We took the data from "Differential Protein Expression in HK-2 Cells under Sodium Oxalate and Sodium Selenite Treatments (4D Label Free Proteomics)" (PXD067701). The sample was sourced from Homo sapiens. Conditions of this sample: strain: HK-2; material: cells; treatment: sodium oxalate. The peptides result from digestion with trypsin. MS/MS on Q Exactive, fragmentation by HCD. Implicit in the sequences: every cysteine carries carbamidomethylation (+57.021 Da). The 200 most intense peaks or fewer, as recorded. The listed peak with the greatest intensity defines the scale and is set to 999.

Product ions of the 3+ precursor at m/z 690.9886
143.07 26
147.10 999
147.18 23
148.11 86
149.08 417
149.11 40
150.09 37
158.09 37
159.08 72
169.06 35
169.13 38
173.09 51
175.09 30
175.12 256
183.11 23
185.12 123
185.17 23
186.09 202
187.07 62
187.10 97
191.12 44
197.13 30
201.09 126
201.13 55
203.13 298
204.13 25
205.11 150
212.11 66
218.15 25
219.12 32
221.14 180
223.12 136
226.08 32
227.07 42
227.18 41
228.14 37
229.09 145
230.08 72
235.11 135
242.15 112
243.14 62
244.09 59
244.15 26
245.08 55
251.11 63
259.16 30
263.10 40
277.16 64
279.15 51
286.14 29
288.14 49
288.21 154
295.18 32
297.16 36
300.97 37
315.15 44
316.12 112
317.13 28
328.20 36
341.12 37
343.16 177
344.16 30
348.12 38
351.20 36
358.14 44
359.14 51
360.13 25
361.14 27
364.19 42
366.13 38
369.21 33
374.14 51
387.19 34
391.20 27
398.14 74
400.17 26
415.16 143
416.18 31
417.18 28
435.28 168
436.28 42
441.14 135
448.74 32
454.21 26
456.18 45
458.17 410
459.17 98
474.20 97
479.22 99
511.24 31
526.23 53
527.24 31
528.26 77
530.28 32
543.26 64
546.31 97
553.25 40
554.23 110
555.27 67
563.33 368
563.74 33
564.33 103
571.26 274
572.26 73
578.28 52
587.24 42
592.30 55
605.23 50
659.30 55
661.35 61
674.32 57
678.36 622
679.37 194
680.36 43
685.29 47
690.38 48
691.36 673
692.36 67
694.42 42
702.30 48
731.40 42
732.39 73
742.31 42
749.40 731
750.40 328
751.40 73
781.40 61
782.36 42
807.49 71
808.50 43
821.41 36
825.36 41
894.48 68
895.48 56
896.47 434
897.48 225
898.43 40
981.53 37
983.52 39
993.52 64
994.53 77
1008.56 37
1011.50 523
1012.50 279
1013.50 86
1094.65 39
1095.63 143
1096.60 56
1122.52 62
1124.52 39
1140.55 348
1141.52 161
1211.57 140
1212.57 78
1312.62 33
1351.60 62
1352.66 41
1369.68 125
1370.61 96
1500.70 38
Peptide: [+43.0058]-GQNDLMGTAEDFADQFLR [50%]
Measured neutral mass: 2069.944 Da
Explained peaks:
158.09: y(1)-17
159.08: internal-GT
173.09: internal-TA
175.12: y(1)
191.12: internal-FA-28
201.09: internal-AE
219.12: internal-FA
227.07: internal-ED-18
230.08: internal-ND
244.09: internal-DQ
245.08: internal-ED
263.10: internal-DF
288.21: y(2)
315.15: a(3)
316.12: internal-AED
435.28: y(3)
436.28: y(3) 13C
441.14: b(4)-17
448.74: y(7)(2+)
458.17: b(4)
543.26: a(5)
546.31: y(4)-17
553.25: b(5)-18
554.23: b(5)-17
563.33: y(4)
564.33: y(4) 13C
571.26: b(5)
572.26: b(5) 13C
678.36: y(5)
679.37: y(5) 13C
702.30: b(6)
749.40: y(6)
750.40: y(6) 13C
751.40: y(6) 13C2
896.47: y(7)
897.48: y(7) 13C
1011.50: y(8)
1012.50: y(8) 13C
1013.50: y(8) 13C2
1140.55: y(9)
1211.57: y(10)
1212.57: y(10) 13C
1500.70: y(13)